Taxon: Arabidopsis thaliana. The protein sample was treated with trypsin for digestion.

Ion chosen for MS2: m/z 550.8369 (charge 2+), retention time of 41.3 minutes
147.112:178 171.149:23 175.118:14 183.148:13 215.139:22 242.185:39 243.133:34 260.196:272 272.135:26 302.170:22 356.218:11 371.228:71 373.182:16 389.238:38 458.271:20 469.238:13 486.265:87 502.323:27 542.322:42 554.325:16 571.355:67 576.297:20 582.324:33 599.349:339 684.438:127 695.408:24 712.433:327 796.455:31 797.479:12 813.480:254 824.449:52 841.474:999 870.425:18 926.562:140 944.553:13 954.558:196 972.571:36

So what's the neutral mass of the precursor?
Applying (m/z − 1.00728) × 2 yields 1099.659 Da.

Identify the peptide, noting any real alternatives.
ILRSEIEIK [high]

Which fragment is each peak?
147.112: y1, 215.139: int(EI-CO), 242.185: y2-H2O, 243.133: int(EI), 260.196: y2, 356.218: int(IEI), 371.228: y3-H2O, 373.182: int(RSE), 389.238: y3, 486.265: int(LRSE), 502.323: y4, 542.322: prec-NH3^2, 571.355: a5, 582.324: b5-NH3, 599.349: b5, 684.438: a6, 695.408: b6-NH3, 712.433: b6, 813.480: a7, 824.449: b7-NH3, 841.474: b7, 926.562: a8, 954.558: b8

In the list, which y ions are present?
y1, y2, y3 and y4.

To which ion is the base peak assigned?
m/z 841.474 = b7; the first 7 residues (ILRSEIE), charge 1+.

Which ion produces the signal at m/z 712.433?
mz=712.433; ion=b6; description=the first 6 residues (ILRSEI), charge 1+

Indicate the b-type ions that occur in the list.
b5, b6, b7 and b8.